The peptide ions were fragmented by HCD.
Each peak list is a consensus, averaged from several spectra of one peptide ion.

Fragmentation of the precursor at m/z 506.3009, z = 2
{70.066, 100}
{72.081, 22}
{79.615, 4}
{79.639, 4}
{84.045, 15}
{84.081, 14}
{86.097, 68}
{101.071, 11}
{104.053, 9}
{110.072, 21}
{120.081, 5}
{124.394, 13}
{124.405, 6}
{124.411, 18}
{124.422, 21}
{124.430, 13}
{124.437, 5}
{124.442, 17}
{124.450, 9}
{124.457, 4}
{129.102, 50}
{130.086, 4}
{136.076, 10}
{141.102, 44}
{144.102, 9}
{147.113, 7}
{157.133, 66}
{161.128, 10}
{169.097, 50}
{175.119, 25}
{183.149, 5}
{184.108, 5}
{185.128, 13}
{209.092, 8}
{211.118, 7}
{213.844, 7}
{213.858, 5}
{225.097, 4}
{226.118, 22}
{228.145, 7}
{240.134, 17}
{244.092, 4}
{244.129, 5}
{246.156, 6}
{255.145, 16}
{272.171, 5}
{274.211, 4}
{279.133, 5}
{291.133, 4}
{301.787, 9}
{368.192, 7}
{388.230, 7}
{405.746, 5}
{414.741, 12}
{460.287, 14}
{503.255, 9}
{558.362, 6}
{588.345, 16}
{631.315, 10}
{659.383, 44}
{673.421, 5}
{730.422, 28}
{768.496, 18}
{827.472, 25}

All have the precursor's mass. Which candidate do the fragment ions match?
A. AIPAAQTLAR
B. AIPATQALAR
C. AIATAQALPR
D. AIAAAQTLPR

Candidate A. b and y ions with a match: 8 for A, 6 for B, 4 for C and 4 for D.

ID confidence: secure, 99%
Ions assigned: 175.119 (y_1), 246.156 (y_2), 460.287 (y_4), 588.345 (y_5), 659.383 (y_6), 730.422 (y_7), 827.472 (y_8), 185.128 (b_2), 228.145 (y_2-H2O), 157.133 (a_2), 240.134 (PAA internal), 368.192 (PAAQ internal), 70.066 (immonium P), 84.045 (immonium Q-NH3), 86.097 (immonium L/I), 101.071 (immonium Q)